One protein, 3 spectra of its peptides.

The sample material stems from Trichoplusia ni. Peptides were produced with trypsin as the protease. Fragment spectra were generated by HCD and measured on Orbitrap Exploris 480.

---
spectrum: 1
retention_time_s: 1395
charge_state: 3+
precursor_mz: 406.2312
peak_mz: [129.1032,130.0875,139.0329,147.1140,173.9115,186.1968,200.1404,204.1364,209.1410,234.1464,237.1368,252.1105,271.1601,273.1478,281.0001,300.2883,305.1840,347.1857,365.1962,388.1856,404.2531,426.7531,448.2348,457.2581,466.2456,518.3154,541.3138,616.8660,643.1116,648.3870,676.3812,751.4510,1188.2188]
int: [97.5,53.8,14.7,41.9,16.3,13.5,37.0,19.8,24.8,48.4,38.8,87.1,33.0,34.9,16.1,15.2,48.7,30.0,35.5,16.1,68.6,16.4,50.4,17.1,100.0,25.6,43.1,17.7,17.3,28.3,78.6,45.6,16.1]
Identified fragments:
147.11 y1 +K
234.15 y2 +S
305.18 y3 +A
404.25 y4 +V
541.31 y5 +H
271.16 y5(2+)
751.45 y7 +PL
426.75 y8(2+) +T
252.11 b2 +HN
365.20 b3 +I
466.25 b4 +T
676.38 b6 +PL
129.10 y1-H2O
130.09 y1-NH3
347.19 b3-H2O
448.23 b4-H2O
273.15 b5-H2O(2+)
648.39 a6
209.14 internal HV-CO
237.14 internal HV
518.32 internal PLHVA
Rank 1: HNITPLHVASK (99%)

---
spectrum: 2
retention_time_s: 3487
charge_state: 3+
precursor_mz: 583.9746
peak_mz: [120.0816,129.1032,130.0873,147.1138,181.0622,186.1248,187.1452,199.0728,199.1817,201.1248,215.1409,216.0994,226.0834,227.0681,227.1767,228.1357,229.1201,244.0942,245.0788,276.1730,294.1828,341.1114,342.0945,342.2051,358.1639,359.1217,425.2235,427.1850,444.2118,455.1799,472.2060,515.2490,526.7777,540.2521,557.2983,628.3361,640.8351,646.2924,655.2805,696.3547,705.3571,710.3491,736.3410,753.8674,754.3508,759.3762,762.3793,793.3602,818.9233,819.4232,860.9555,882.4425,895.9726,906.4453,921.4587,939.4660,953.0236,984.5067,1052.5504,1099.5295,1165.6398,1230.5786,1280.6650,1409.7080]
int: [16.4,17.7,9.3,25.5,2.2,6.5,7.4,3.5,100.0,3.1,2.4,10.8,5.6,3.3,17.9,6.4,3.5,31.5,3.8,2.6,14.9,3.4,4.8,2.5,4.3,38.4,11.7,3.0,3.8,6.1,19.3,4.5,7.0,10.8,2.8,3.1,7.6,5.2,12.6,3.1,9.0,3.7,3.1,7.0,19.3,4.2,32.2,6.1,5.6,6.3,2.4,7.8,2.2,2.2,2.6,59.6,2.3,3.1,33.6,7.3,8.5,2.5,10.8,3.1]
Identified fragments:
147.11 y1 +K
294.18 y2 +F
425.22 y3 +M
540.25 y4 +D
655.28 y5 +D
754.35 y6 +V
882.44 y7 +K
939.47 y8 +G
1052.55 y9 +L
526.78 y9(2+)
1165.64 y10 +L
1280.67 y11 +D
640.84 y11(2+)
1409.71 y12 +E
705.36 y12(2+)
762.38 y13(2+) +N
818.92 y14(2+) +I
227.18 b2 +LI
129.10 y1-H2O
130.09 y1-NH3
276.17 y2-H2O
736.34 y6-H2O
921.46 y8-H2O
696.35 y12-H2O(2+)
753.87 y13-NH3(2+)
199.18 a2
186.12 internal GK
201.12 internal DL-CO
216.10 internal NE-CO
226.08 internal NE-H2O
227.07 internal ED-H2O
228.14 internal IN
229.12 internal DL
244.09 internal NE
245.08 internal ED
341.11 internal NED-H2O
342.21 internal DLL
358.16 internal EDL
359.12 internal NED
472.21 internal INED
120.08 imm(F)
819.42 y14(2+)+i
Rank 1: LINEDLLGKVDDMFK (99%)

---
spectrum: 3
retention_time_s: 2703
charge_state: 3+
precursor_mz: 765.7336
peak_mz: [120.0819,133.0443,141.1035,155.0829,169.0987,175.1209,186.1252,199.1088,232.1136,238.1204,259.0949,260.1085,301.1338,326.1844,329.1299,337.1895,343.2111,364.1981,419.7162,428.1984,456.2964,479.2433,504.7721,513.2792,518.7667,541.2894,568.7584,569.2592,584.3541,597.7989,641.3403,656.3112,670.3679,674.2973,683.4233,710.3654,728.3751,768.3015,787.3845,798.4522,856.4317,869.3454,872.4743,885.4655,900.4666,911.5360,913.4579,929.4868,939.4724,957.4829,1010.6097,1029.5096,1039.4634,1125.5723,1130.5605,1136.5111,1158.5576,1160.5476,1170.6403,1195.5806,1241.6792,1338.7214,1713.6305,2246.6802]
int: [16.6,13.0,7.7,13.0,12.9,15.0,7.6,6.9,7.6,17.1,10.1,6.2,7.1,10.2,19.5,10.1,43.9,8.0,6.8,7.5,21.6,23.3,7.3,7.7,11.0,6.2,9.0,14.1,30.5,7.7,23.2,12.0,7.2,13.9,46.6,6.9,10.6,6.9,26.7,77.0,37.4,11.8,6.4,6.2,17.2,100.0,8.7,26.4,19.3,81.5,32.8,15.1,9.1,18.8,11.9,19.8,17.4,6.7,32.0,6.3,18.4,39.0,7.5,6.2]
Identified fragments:
175.12 y1 +R
343.21 y3 +PA
456.30 y4 +L
584.35 y5 +Q
683.42 y6 +V
798.45 y7 +D
911.54 y8 +L
1010.61 y9 +V
1170.64 y10 +C[Carbamidomethyl]
1241.68 y11 +A
1338.72 y12 +P
513.28 b5
641.34 b6 +Q
728.38 b7 +S
856.43 b8 +Q
957.48 b9 +T
479.24 b9(2+)
1125.57 b11 +PA
326.18 y3-NH3
710.37 b7-H2O
419.72 b8-H2O(2+)
939.47 b9-H2O
518.77 b10-H2O(2+)
929.49 a9
141.10 internal PA-CO
169.10 internal PA
199.11 internal TP
232.11 internal C[Carbamidomethyl]V-CO
260.11 internal C[Carbamidomethyl]V
329.13 internal PAC[Carbamidomethyl]
428.20 internal PAC[Carbamidomethyl]V
656.31 internal PAC[Carbamidomethyl]VLD
133.04 imm(C(cam))
Rank 1: VARGEQSQTPAC[Carbamidomethyl]VLDVQLPAR (99%)

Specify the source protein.
Ankyrin-1-like isoform X1 (LOC113497879, A0A7E5VYS0).